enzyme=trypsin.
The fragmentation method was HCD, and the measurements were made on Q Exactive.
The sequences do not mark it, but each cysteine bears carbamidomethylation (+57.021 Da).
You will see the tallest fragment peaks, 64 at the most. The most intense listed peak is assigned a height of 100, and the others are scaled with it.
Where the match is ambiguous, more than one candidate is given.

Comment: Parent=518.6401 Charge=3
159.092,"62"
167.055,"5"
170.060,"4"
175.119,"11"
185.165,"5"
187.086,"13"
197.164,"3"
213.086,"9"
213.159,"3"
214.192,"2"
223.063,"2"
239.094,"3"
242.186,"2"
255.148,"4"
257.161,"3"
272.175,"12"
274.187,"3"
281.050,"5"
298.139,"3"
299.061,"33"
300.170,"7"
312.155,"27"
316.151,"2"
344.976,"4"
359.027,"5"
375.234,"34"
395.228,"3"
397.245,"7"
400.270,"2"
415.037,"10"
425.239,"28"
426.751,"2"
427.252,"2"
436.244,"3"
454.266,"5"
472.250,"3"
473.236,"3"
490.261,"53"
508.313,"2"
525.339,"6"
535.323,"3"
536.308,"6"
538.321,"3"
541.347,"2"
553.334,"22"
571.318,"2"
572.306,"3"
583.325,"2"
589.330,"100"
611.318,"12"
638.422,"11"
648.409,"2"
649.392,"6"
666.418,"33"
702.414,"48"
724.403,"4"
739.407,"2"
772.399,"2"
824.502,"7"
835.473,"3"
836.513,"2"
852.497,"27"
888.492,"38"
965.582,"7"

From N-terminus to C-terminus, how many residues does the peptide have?
13 residues long.

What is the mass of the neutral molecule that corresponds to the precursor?
1552.898 Da, found by subtracting 1.00728 from the m/z and multiplying the difference by 3.

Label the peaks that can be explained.
y1 +R at 175.119, y2 +V at 274.187, y3 +T at 375.234, y4 +D at 490.261, y5 +V at 589.330, y6 +I at 702.414, y7 +W at 888.492, b2 +KL at 242.186, b4 +PD at 454.266, b5 +V at 553.334, b6 +I at 666.418, b7 +W at 852.497, b7^2 at 426.751, b8 +I at 965.582, y2-NH3 at 257.161, y4-H2O at 472.250, y4-NH3 at 473.236, y5-H2O at 571.318, y5-NH3 at 572.306, b5-H2O at 535.323, b5-NH3 at 536.308, b6-H2O at 648.409, b6-NH3 at 649.392, b7-NH3 at 835.473, a2 at 214.192, a5 at 525.339, a6 at 638.422, a7 at 824.502, internal-VI-CO at 185.165, internal-PD at 213.086, internal-VI at 213.159, internal-IW-CO at 272.175, internal-VDT-H2O at 298.139, internal-IW at 300.170, internal-PDV at 312.155, internal-VDT at 316.151, internal-LPDV at 425.239, internal-PDVIW at 611.318, internal-PDVIWI at 724.403, Imm-W at 159.092

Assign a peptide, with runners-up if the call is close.
KLPDVIWIVDTVR, almost certain, 99%

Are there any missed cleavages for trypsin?
Total missed: 1 (after K1).

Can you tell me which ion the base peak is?
The peak at m/z 589.330 is y5: the last 5 residues (VDTVR), charge 1+.

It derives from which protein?
Small ribosomal subunit protein uS2 (rpsB, O67809), residues 156 to 168.